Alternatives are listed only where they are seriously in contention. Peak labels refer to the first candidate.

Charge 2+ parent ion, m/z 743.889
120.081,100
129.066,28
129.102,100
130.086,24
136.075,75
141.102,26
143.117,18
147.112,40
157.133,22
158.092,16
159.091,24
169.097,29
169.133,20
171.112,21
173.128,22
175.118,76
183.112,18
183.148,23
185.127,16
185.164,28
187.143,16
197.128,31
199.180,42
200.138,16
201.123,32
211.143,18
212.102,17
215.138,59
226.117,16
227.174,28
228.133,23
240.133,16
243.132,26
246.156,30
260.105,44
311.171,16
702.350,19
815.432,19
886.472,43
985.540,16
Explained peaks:
mz,ion
175.118,y1 +R
246.156,y2 +A
702.350,y7
815.432,y8 +L
886.472,y9 +A
985.540,y10 +V
243.132,b2 +EI
158.092,y1-NH3
215.138,a2
Best candidate: EIMQVALAQAGEAR, confident, 99%
Mods: none; Molecular formula: C62H107N19O21S; Protein match: Polyribonucleotide nucleotidyltransferase (pnp, A0A5S4EMD7); Location: 517-530; Observed mass: 1485.763 Da; Residues whose order the peaks leave open: E1-I2, M3-Q4, A8-E12

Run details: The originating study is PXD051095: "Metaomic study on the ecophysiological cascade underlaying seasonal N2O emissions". Conditions of this sample: organism: wastewater treatment plant microbial community; extract: total protein, tryptic peptides. The protease here was trypsin. Spectra from Q Exactive Plus, fragmentation method HCD.